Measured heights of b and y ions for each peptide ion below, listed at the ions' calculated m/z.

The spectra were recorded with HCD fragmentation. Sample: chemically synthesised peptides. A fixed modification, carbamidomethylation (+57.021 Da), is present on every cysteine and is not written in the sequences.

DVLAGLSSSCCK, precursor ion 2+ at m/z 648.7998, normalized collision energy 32
147.113 2 = y1
215.103 80 = b2
307.143 18 = y2
328.187 45 = b3
399.224 5 = b4
456.245 11 = b5
467.174 16 = y3
554.206 17 = y4
569.329 1 = b6
641.238 25 = y5
728.270 75 = y6
841.354 17 = y7
898.376 100 = y8
969.413 78 = y9
1082.497 23 = y10

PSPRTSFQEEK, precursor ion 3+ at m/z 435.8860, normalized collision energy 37
147.113 100 = y1
185.092 52 = b2
219.627 3 = b4++
276.155 46 = y2
313.666 3 = b6++
405.198 14 = y3
451.230 3 = b8++
533.257 5 = y4
561.283 65 = y9++
604.799 56 = y10++
626.326 11 = b6
680.325 3 = y5
767.357 4 = y6
773.394 21 = b7
868.405 9 = y7
901.453 15 = b8

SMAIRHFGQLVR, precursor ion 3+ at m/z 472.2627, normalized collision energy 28
175.119 3 = y1
219.080 8 = b2
290.117 2 = b3
348.684 2 = b6++
360.214 2 = y6++
387.271 2 = y3
422.218 2 = b7++
428.743 2 = y7++
450.729 1 = b8++
506.794 6 = y8++
514.758 2 = b9++
515.330 2 = y4
559.302 2 = b5
563.336 15 = y9++
571.300 1 = b10++
572.352 9 = y5
598.854 100 = y10++
664.374 9 = y11++
696.361 5 = b6
719.420 3 = y6
856.479 1 = y7

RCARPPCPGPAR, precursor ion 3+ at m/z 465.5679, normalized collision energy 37
175.119 52 = y1
246.156 2 = y2
249.145 10 = y5++
272.642 12 = b4++
317.139 7 = b2
343.209 8 = y3
369.695 5 = b6++
377.687 2 = y7++
388.176 14 = b3
400.230 17 = y4
426.213 17 = y8++
449.710 30 = b7++
497.283 100 = y5
504.264 6 = y9++
526.747 64 = b9++
539.782 14 = y10++
544.277 2 = b4
575.274 7 = b10++
610.792 17 = b11++
619.798 52 = y11++
657.314 13 = y6
738.383 2 = b6
754.366 17 = y7
851.419 24 = y8

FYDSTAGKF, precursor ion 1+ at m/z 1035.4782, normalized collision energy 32
294.181 65 = y2
311.139 46 = b2
351.203 100 = y3
422.240 86 = y4
426.166 99 = b3
523.287 34 = y5
610.320 55 = y6
725.346 41 = y7
888.410 35 = y8

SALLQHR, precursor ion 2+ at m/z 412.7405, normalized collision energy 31
159.076 30 = b2
175.119 26 = y1
272.160 22 = b3
277.164 15 = y4++
312.178 23 = y2
333.706 29 = y5++
369.224 11 = y6++
385.245 1 = b4
440.236 67 = y3
553.320 100 = y4
666.405 67 = y5
737.442 5 = y6

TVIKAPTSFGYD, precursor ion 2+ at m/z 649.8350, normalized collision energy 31
134.045 6 = y1
201.123 100 = b2
297.108 68 = y2
314.207 16 = b3
354.130 13 = y3
442.302 6 = b4
501.198 10 = y4
501.785 6 = b10++
513.340 29 = b5
711.440 6 = b7
786.330 26 = y7
798.472 19 = b8
857.368 16 = y8
945.540 10 = b9
985.463 23 = y9
1002.562 71 = b10
1098.547 48 = y10